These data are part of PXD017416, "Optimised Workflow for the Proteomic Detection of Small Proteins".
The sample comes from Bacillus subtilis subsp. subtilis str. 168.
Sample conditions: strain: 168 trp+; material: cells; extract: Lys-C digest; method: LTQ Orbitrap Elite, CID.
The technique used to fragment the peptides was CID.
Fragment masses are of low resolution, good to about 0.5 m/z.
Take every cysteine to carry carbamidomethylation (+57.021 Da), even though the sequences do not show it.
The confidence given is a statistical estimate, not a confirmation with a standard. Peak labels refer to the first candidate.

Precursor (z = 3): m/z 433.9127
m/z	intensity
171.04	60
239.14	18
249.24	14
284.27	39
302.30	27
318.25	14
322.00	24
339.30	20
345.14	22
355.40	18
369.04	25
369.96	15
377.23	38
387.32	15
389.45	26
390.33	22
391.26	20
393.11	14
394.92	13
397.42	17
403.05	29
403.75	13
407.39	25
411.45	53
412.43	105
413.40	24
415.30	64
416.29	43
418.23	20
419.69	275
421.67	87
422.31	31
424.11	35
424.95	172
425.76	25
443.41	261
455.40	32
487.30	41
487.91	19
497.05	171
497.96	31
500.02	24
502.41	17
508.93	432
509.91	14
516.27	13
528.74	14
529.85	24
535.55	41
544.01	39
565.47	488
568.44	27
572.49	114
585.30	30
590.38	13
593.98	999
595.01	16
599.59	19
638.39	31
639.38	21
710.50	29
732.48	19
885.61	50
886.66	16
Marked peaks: y3 = 455.40, y4 = 568.44, y7 = 885.61, y7++ = 443.41, y8++ = 508.93, y9++ = 565.47, y10++ = 593.98, b2 = 171.04, b3 = 284.27, b4 = 415.30, y7 isotope = 886.66
Top hit: IGIMPGYIHK(+43.01)K
How sure: 0.70
Lower-ranked matches: IGIMPGYIHKK(+43.01) (0.15)
The doubt is over which residue is modified.
Protein: Succinate--CoA ligase [ADP-forming] subunit alpha (sucD, P80865)
Location: 135-145